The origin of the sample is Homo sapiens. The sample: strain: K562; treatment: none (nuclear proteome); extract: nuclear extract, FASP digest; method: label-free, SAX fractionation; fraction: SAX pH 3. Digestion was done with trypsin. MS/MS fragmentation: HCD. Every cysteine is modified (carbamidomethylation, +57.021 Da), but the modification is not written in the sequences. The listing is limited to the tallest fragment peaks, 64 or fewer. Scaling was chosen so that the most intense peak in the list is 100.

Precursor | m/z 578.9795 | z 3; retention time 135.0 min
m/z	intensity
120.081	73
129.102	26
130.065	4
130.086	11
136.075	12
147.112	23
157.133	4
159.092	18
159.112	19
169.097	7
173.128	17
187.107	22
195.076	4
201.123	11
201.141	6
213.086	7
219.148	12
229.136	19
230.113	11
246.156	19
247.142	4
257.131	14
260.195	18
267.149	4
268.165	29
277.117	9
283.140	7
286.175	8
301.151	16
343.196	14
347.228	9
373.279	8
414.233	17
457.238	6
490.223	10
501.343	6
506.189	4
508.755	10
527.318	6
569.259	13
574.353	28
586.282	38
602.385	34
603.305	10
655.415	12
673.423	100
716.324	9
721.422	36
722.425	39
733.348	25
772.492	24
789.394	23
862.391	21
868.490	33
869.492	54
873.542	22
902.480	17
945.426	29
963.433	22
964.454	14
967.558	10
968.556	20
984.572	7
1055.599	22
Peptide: KVDNEFETVATQLLK, firm
Modifications: none; Elemental formula: C77H127N19O26; Calculated mass: 1733.9200 Da; Intensity explained: 53%; From protein: BRD4-interacting chromatin-remodeling complex-associated protein-like (BICRAL, Q6AI39); Location: 751-765; Protein's organism: Homo sapiens; Observed mass: 1733.917 Da
Ions assigned: 120.08 = Imm-F, 129.10 = y(1)-H2O, 130.09 = y(1)-NH3, 147.11 = y(1), 173.13 = internal-TV-CO, 201.12 = internal-TV, 230.11 = internal-TQ, 260.20 = y(2), 277.12 = internal-EF, 283.14 = internal-ATQ-H2O, 301.15 = internal-ATQ, 343.20 = b(3), 373.28 = y(3), 414.23 = internal-ATQL, 457.24 = b(4), 501.34 = y(4), 506.19 = internal-DNEF, 569.26 = b(5)-NH3, 586.28 = b(5), 602.39 = y(5), 655.42 = y(6)-H2O, 673.42 = y(6), 716.32 = b(6)-NH3, 733.35 = b(6), 772.49 = y(7), 862.39 = b(7), 873.54 = y(8), 945.43 = b(8)-H2O, 963.43 = b(8), 984.57 = y(9)-H2O